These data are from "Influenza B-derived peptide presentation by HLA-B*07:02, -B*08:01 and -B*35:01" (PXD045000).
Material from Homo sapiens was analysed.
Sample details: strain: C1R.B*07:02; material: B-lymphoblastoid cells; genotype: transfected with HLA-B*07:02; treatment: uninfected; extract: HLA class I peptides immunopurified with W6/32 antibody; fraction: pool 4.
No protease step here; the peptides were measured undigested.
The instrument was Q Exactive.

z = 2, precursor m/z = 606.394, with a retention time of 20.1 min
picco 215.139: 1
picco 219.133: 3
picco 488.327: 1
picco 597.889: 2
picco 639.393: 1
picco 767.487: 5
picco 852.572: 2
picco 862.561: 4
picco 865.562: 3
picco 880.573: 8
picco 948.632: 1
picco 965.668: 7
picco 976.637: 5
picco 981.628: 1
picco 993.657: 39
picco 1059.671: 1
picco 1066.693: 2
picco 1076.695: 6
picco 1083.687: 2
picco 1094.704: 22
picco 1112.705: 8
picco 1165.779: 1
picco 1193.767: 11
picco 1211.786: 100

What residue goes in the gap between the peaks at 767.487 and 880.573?
gap=113.086; residue=leucine or isoleucine (L/I); residue mass=113.084

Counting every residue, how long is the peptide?
Length: 10 residues.

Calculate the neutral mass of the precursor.
1210.773 Da; that is (m/z − 1.00728) times 2.

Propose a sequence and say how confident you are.
KPREKKLITV (confidence 99%)

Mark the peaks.
215.139  int. IT
219.133  y2
488.327  b8-H2O^2
639.393  b5
767.487  b6
852.572  a7
862.561  b7-H2O
880.573  b7
976.637  b8-NH3
993.657  b8
1076.695  b9-H2O
1083.687  y9
1094.704  b9
1211.786  p